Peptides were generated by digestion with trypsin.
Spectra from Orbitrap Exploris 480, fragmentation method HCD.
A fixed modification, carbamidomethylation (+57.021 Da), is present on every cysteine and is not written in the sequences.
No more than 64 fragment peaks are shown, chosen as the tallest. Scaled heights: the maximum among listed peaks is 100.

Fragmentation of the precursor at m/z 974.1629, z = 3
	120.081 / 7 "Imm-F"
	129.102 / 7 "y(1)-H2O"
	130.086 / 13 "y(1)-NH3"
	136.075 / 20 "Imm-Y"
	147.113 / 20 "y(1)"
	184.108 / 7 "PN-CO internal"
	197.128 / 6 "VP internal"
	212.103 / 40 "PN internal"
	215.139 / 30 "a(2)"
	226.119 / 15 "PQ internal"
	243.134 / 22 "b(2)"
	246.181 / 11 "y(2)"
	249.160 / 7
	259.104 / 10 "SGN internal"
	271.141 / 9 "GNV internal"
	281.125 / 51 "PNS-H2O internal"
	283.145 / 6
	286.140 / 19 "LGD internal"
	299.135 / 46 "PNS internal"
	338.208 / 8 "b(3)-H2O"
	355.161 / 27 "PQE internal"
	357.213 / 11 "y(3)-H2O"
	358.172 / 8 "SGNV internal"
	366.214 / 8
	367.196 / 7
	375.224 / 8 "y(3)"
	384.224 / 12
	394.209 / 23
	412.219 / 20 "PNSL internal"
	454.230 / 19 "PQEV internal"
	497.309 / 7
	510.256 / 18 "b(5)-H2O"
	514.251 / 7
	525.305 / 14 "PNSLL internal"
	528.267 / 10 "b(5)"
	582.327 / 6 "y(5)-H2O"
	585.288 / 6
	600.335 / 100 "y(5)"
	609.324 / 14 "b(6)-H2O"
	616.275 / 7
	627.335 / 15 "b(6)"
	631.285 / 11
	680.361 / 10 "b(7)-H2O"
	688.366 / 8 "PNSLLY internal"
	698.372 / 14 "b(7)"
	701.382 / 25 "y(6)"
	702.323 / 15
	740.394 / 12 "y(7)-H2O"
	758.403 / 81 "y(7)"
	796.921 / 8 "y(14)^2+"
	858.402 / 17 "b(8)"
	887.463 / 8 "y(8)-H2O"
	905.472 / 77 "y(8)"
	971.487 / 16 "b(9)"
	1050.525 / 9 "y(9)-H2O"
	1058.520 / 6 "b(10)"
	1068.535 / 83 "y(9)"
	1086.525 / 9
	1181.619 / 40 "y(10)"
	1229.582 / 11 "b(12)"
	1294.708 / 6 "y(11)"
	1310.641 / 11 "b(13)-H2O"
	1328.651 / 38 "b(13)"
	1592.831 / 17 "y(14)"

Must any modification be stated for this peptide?
No, there is none to report.

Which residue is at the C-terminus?
K, lysine.

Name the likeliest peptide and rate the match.
EILGDVACISGNVPNSLLYFGTPQEVK (99%)